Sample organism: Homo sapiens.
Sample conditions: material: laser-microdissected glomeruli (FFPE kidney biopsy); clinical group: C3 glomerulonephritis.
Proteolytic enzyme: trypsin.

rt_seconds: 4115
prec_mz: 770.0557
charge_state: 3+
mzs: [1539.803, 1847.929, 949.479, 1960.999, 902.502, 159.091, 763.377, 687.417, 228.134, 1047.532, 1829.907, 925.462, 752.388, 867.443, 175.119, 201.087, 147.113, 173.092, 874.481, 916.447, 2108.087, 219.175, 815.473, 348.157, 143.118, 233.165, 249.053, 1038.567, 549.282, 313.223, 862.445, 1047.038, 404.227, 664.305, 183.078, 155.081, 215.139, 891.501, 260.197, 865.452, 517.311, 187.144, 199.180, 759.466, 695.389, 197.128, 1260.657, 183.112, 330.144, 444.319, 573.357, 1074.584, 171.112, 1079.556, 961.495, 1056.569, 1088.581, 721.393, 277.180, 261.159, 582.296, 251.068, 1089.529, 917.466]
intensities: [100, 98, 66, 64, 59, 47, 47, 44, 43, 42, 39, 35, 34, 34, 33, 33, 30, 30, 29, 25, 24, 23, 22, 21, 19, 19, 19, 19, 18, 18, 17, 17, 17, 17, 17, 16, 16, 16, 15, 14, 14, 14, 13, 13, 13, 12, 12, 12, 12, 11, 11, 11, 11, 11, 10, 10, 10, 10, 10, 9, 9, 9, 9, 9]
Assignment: no reliable match